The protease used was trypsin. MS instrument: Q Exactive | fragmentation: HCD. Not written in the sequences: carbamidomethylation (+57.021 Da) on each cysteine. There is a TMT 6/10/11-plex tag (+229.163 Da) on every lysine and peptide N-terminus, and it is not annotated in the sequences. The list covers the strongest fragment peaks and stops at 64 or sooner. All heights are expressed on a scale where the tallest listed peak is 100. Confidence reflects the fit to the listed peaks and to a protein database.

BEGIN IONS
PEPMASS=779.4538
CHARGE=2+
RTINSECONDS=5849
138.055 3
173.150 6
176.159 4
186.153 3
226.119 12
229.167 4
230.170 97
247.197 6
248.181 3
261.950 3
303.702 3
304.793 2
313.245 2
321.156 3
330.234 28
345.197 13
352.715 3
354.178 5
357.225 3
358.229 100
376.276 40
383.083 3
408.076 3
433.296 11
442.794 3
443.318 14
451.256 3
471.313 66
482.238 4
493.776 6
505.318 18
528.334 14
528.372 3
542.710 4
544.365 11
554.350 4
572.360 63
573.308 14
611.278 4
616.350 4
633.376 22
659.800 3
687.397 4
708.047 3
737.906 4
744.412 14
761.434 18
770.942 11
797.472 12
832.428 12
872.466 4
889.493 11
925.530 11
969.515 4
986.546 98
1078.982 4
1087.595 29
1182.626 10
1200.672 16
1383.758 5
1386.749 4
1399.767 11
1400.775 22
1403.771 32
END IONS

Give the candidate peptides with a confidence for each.
QITPQQQEK
How sure: confident

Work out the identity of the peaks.
376.276 = y1+ | 505.318 = y2+ | 633.376 = y3+ | 761.434 = y4+ | 889.493 = y5+ | 986.546 = y6+ | 493.776 = y6++ | 1087.595 = y7+ | 1200.672 = y8+ | 358.229 = b1+ | 471.313 = b2+ | 572.360 = b3+ | 797.472 = b5+ | 925.530 = b6+ | 1182.626 = b8+ | 616.350 = y3-NH3+ | 744.412 = y4-NH3+ | 872.466 = y5-NH3+ | 969.515 = y6-NH3+ | 554.350 = b3-H2O+ | 330.234 = a1+ | 443.318 = a2+ | 544.365 = a3+ | 770.942 = parent-NH3++ | 226.119 = PQ internal | 354.178 = PQQ internal | 482.238 = PQQQ internal | 611.278 = PQQQE internal | 230.170 = whole tag

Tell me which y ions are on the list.
y1, y2, y3, y4, y5, y6, y7 and y8.

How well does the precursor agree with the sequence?
m/z calculated: 779.4537. Resulting error: +0.2 ppm.

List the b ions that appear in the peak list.
b1, b2, b3, b5, b6 and b8.

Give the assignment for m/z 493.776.
The identity of the m/z 493.776 peak is y6++: the last 6 residues (PQQQEK), charge 2+.